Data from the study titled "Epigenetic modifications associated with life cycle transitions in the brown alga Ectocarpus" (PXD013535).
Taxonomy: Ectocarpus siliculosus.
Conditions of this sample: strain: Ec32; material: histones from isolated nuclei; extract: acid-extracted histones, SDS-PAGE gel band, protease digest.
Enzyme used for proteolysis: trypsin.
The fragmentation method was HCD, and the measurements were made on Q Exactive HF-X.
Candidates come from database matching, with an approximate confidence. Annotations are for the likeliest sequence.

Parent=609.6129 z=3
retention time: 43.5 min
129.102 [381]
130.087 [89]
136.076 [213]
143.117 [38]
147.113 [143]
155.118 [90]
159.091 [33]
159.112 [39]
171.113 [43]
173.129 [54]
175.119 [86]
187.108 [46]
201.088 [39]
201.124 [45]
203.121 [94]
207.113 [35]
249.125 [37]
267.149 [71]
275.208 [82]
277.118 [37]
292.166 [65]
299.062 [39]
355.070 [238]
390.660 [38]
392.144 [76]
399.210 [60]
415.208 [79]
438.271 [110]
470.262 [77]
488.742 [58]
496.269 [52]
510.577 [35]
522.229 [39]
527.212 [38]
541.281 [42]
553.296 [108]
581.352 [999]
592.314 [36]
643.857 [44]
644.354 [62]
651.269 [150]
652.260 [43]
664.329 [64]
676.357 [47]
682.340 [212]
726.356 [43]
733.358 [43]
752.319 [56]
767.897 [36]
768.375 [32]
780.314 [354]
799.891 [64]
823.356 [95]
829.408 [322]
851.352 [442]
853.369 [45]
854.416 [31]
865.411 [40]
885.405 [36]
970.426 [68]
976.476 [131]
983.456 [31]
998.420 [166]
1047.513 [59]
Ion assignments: y1 +K 147.113, y2 +K 275.208, y3 +Y 438.271, y4 +D 553.296, y5 +E 682.340, y6 +F 829.408, y6^2 415.208, y7 +F 976.476, y7^2 488.742, y8 +A 1047.513, b4 522.229, b5 +E 651.269, b6 +E 780.314, b6^2 390.660, b7 +A 851.352, b8 +F 998.420, y1-H2O 129.102, y1-NH3 130.087, y5-H2O 664.329, a6 752.319, a7 823.356, a8 970.426, int(EA) 201.088, int(FE-CO) 249.125, int(FE) 277.118, int(YK) 292.166, int(FED) 392.144, Imm-Y 136.076
Putative peptide: YRDSEEAFFEDYKK
Posterior probability: 99%
Modifications: none
Formula: C83H115N19O28
Theoretical neutral mass: 1825.8159 Da
Error: +0.5 ppm
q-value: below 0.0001
Precursor neutral mass: 1825.817 Da